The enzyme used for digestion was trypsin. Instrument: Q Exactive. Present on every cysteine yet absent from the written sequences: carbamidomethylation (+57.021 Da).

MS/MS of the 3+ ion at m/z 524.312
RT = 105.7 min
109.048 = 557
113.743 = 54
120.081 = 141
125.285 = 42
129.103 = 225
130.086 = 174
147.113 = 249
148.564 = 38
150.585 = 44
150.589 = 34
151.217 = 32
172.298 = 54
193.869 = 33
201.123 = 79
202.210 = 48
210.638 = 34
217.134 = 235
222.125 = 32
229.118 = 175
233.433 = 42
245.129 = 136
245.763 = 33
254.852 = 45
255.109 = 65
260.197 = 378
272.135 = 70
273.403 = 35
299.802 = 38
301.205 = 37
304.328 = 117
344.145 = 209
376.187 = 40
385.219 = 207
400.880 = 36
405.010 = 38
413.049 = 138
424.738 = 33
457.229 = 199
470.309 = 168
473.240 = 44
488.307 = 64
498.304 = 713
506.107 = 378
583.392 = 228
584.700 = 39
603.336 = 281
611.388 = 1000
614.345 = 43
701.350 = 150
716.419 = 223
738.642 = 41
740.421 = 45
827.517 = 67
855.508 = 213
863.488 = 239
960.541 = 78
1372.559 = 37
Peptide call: DRLILPFLDLDIK (confidence 0.99)
Modified residues: none; Molecular formula: C74H123N17O20; Share of listed intensity explained: 74%; Cleavages seen: 10 of 12; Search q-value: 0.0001; Precursor neutral mass: 1569.914 Da
Peak labels:
109.048 = 557 ?
113.743 = 54 ?
120.081 = 141 F immonium
125.285 = 42 ?
129.103 = 225 y1-H2O
130.086 = 174 y1-NH3
147.113 = 249 y1
148.564 = 38 ?
150.585 = 44 ?
150.589 = 34 ?
151.217 = 32 ?
172.298 = 54 ?
193.869 = 33 ?
201.123 = 79 internal LD-CO
202.210 = 48 ?
210.638 = 34 ?
217.134 = 235 internal PF-CO
222.125 = 32 ?
229.118 = 175 internal LD
233.433 = 42 ?
245.129 = 136 internal PF
245.763 = 33 ?
254.852 = 45 ?
255.109 = 65 b2-NH3
260.197 = 378 y2
272.135 = 70 b2
273.403 = 35 ?
299.802 = 38 ?
301.205 = 37 ?
304.328 = 117 ?
344.145 = 209 internal DLD
376.187 = 40 internal FLD
385.219 = 207 b3
400.880 = 36 ?
405.010 = 38 ?
413.049 = 138 ?
424.738 = 33 ?
457.229 = 199 internal LDLD
470.309 = 168 a4
473.240 = 44 internal PFLD
488.307 = 64 y4
498.304 = 713 b4
506.107 = 378 ?
583.392 = 228 a5
584.700 = 39 ?
603.336 = 281 y5
611.388 = 1000 b5
614.345 = 43 ?
701.350 = 150 internal PFLDLD
716.419 = 223 y6
738.642 = 41 ?
740.421 = 45 ?
827.517 = 67 a7
855.508 = 213 b7
863.488 = 239 y7
960.541 = 78 y8
1372.559 = 37 ?